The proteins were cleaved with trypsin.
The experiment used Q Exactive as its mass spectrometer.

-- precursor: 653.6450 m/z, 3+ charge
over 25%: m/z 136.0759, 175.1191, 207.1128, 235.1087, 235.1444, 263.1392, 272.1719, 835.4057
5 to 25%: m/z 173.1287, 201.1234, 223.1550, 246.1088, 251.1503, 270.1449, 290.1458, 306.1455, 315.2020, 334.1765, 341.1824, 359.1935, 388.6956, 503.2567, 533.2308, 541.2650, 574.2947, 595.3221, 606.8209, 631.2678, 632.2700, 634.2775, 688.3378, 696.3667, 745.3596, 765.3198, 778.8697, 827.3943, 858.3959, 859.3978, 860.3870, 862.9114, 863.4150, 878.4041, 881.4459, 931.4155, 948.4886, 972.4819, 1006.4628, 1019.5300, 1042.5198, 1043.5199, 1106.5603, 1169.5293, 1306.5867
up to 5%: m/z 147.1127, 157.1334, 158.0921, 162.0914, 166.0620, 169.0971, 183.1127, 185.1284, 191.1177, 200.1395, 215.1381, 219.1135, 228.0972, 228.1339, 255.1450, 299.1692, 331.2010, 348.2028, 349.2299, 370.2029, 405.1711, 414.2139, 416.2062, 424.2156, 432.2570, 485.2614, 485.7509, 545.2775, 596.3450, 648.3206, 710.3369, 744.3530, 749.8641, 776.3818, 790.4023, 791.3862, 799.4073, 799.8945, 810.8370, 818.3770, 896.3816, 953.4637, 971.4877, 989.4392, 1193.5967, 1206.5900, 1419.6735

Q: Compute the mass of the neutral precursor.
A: The calculation (m/z − 1.00728) × 3 returns 1957.913 Da.

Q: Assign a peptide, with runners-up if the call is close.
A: SFAPHLHYQLMTQDDR (prob. 0.99)

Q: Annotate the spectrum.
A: 207.1128: a2; 235.1087: b2; 136.0759: imm Y; 175.1191: y1; 290.1458: y2; 634.2775: y5; 765.3198: y6; 878.4041: y7; 827.3943: y13++; 251.1503: int. HL; 1306.5867: y10; 1169.5293: y9; 860.3870: y7-H2O; 541.2650: b9++; 778.8697: y12++; 863.4150: y14++ M+1; 1006.4628: y8; 306.1455: b3; 533.2308: y4; 862.9114: y14++; 223.1550: int. HL-CO; 1419.6735: y11; 348.2028: int. PHL; 219.1135: int. FA; 169.0971: int. AP; 405.1711: y3; 776.3818: int. PHLHYQ; 790.4023: b7; 989.4392: y8-NH3; 710.3369: y11++; 485.2614: int. PHLH; 191.1177: int. FA-CO; 158.0921: y1-NH3; 953.4637: b8; 414.2139: int. LHY

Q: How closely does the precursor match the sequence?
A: Calc. m/z 653.6441, error +1.4 ppm.

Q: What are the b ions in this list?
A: b2, b3, b7, b8 and b9.